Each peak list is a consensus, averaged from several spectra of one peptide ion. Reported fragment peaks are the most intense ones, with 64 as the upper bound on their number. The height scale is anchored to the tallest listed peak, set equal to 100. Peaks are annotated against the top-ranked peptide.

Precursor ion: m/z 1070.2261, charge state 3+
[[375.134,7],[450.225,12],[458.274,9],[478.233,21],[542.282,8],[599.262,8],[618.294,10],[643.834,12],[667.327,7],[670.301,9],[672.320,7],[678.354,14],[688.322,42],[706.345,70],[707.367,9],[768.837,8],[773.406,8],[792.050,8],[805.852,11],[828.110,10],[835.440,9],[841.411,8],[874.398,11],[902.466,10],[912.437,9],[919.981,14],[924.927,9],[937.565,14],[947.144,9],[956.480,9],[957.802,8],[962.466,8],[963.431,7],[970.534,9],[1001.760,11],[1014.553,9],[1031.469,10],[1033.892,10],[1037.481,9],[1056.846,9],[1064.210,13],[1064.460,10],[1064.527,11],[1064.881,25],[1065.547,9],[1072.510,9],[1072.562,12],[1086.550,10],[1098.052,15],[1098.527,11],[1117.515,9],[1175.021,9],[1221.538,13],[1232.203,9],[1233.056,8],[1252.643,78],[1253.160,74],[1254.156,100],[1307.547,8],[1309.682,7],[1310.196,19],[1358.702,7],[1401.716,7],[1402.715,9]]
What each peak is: {"y21++": 1098.05, "y24++": 1252.64, "y27++": 1401.72, "b5": 478.23, "b10": 1014.55, "b7-NH3": 688.32, "a5": 450.23, "p-H2O+++": 1064.21, "p-NH3+++": 1064.53, "PGQHPT internal": 618.29, "y24++ isotope": 1253.16}
Sequences that fit:
1) AAYTANIPVINAGDGPGQHPTQALLDVYTIK	weak

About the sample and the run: Taxon: Zea mays. Spectra were acquired by CID fragmentation.